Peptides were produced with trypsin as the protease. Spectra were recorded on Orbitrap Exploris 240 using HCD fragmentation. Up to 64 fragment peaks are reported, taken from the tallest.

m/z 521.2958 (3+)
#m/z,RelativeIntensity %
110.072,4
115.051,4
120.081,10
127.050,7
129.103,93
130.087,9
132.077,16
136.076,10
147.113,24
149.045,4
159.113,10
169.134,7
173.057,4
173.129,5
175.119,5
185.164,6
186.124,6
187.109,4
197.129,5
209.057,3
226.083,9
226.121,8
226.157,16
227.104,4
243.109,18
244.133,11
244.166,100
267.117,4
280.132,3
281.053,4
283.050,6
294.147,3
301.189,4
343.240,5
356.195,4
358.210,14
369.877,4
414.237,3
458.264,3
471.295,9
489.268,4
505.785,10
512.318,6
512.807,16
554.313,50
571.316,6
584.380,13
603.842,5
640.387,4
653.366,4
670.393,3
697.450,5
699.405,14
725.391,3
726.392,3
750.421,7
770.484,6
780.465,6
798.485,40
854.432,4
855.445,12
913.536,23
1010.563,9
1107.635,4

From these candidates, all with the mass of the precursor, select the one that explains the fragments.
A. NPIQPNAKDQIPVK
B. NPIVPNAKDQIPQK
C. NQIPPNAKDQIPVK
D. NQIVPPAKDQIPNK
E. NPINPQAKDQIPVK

(D)
b and y ions that find a matching peak: 4 for A, 1 for B, 7 for C, 10 for D and 4 for E.

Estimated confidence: 95%
Fragment assignments:
147.113  y1
358.210  y3
471.295  y4
1010.563  y9
505.785  y9^2
1107.635  y10
554.313  y10^2
603.842  y11^2
243.109  b2
356.195  b3
129.103  y1-H2O
130.087  y1-NH3
244.133  y2-NH3
226.083  b2-NH3
653.366  internal PAKDQI
Probable second peptide in the scan: KDTIIGAVPK [z=2] - y2 244.166, b4 458.264, y6 584.380, b7 699.405, y9 913.536